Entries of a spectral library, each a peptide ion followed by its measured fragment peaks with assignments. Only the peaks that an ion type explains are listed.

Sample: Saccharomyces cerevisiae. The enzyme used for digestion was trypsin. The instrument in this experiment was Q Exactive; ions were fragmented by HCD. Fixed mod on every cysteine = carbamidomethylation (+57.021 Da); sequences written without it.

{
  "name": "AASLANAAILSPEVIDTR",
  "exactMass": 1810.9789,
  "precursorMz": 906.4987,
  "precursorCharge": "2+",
  "peaks": {"1029.550": [100, "y9"],"916.464": [88, "y8"],"276.165": [79, "y2"],"1213.670": [54, "y11"],"1142.634": [52, "y10"],"829.434": [48, "y7"],"582.283": [22, "b7-17"],"1399.754": [22, "y13 iso1"],"1398.753": [22, "y13"],"511.247": [21, "b6-17"],"510.261": [21, "b6-18"],"1284.710": [21, "y12"],"653.318": [20, "b8-17"],"325.183": [19, "b4-18"],"230.112": [19, "b3"],"599.310": [12, "b7"],"257.122": [11, "internal-ANA"],"1469.785": [10, "y14"],"272.158": [9, "internal-ASL"],"175.118": [9, "y1"],"396.220": [9, "b5-18"],"212.101": [8, "b3-18"],"581.299": [8, "b7-18"],"603.338": [8, "y5"],"783.427": [8, "b9"],"254.148": [7, "internal-ASL-18"],"315.201": [7, "a4"],"414.231": [7, "b5"],"201.122": [6, "internal-SL"],"343.194": [6, "b4"],"186.087": [6, "internal-AN"],"652.332": [6, "b8-18"],"391.191": [5, "y3"],"328.159": [5, "internal-ANAA"],"173.127": [5, "internal-SL-28"]}
}
Confidence: near certain, 99%

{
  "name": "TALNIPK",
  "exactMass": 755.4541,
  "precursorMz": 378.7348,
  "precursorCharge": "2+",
  "peaks": {"244.165": [100, "y2"],"145.097": [69, "a2"],"584.377": [30, "y5"],"228.134": [29, "internal-LN"],"129.102": [26, "y1-18"],"173.092": [23, "b2"],"226.155": [17, "y2-18"],"147.113": [16, "y1"],"299.171": [16, "internal-ALN"],"655.411": [14, "y6"],"130.086": [12, "y1-17"],"357.249": [12, "y3"],"183.149": [11, "internal-IP-28"],"157.133": [10, "internal-AL-28"],"471.293": [8, "y4"],"200.139": [7, "internal-LN-28"],"454.264": [7, "y4-17"],"211.144": [4, "internal-IP"],"185.129": [3, "internal-AL"],"341.218": [3, "internal-LNI"]}
}
Confidence: near certain, 99%